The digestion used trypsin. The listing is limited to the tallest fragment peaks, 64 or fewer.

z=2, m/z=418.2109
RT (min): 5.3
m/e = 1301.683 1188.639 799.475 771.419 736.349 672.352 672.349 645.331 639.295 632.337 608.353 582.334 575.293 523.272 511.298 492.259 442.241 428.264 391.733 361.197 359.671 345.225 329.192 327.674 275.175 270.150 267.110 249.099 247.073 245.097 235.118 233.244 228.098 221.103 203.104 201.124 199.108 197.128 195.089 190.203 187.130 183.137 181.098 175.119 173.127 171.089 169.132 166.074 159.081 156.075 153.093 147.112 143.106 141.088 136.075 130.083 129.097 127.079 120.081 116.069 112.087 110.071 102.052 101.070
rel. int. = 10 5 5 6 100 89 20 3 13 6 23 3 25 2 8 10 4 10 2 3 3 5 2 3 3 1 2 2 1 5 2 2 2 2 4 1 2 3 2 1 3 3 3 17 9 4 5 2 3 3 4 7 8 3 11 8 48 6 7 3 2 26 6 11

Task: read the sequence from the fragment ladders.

The neutral mass is 834.407 Da for the 2+ precursor at m/z 418.2109.

y series, read from the C-terminus, beginning at water plus a proton (19.018):
y1 175.119: +156.101 = R
y3 345.225: +170.106 = tentatively A + V, or G + L/I, order unknown
y4 492.259: +147.034 = M(+15.99)
y5 639.295: +147.036 = M(+15.99)
y6 736.349: +97.054 = P
MH+ minus the last y ion: 99.07 = V

Result: VPM[+15.9949]M[+15.9949](170.106 Da)R, incomplete where a mass is shown.

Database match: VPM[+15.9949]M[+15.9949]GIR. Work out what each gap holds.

- GI: calculated 170.106, observed 170.106
Peptide mass: 834.409 Da (calculated).

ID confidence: 99%
Fragment annotation: 736.35 y6 | 575.29 y5-CH4SO | 672.35 y6-CH4SO | 175.12 y1 | 639.30 y5 | 428.26 y4-CH4SO | 492.26 y4 | 169.13 a2 | 345.23 y3 | 197.13 b2 | 112.09 Imm-R-NH3